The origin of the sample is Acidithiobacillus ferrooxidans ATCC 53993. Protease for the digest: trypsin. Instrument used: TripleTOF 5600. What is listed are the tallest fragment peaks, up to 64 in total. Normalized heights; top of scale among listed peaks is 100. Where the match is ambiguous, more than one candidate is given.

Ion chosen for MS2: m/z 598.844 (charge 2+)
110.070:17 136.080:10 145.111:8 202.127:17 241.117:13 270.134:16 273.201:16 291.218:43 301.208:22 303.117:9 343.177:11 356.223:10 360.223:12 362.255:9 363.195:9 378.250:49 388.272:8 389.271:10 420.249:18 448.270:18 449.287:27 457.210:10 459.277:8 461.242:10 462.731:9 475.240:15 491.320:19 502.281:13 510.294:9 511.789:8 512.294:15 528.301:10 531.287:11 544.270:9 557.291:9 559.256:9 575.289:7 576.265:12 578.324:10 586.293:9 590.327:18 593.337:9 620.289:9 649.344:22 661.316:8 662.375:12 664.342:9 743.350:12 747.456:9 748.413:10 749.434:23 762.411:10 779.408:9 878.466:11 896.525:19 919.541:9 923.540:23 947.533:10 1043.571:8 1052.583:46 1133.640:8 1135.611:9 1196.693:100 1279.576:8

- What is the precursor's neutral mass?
  1195.673 Da. Working: subtract the proton mass 1.00728 from the m/z, then multiply by 2.

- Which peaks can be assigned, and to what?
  {"291.22": "y1", "378.25": "y2", "449.29": "y3", "749.43": "y6", "448.27": "b3", "649.34": "b5", "748.41": "b6", "273.20": "a2", "590.33": "precursor-NH3++", "1196.69": "precursor", "145.11": "intact tag"}

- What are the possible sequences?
  (+144.10)-GVFSNVASK(+144.10) [confident]

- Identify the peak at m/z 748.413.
  m/z 748.413: b6, the first 6 residues (GVFSNV), charge 1+.